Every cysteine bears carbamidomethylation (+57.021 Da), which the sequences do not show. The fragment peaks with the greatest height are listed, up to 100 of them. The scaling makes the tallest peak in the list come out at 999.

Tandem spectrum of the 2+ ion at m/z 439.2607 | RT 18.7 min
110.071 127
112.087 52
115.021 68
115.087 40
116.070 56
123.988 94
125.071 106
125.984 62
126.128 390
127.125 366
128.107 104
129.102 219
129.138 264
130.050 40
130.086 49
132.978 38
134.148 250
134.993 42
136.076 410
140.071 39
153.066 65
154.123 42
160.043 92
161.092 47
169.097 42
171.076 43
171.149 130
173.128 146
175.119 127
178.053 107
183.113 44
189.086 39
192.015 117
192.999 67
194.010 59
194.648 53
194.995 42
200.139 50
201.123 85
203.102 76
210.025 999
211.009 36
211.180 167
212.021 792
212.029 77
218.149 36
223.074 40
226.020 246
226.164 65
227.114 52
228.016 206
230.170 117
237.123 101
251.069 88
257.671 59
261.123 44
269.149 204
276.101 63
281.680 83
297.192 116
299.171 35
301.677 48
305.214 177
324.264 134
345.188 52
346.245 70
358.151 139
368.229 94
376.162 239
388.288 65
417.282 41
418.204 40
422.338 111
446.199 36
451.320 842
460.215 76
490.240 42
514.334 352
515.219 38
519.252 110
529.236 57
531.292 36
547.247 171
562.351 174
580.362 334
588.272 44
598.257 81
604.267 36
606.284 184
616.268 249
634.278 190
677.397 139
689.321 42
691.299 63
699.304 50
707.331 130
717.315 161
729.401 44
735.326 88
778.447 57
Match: VTYPAKAK (prob. 0.90)
Modified residues: none | Elemental formula: C41H68N10O11 | Precursor mass error: -0.1 ppm | Share of listed intensity explained: 14% | Cleavages seen: 6 of 7 | From protein: Dolichyl-diphosphooligosaccharide--protein glycosyltransferase subunit 2 (Rpn2, Q9DBG6) | Position in protein: 396-403 | Species: Mus musculus | Observed mass: 876.507 Da | Order not fixed by the main ion series: A7-K8
Annotation: 129.102 is y1-H2O, 130.086 is y1-NH3, 136.076 is immonium Y, 173.128 is a2, 183.113 is b2-H2O, 200.139 is y2-H2O, 201.123 is b2, 218.149 is y2, 257.671 is y5++, 346.245 is y3, 417.282 is y4, 514.334 is y5, 677.397 is y6, 778.447 is y7

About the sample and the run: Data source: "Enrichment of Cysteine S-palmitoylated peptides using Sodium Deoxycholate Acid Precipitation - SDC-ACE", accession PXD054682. Organisms in this study: Acyrthosiphon pisum and Mus musculus. The proteins had been digested by trypsin. Fragmentation used: HCD.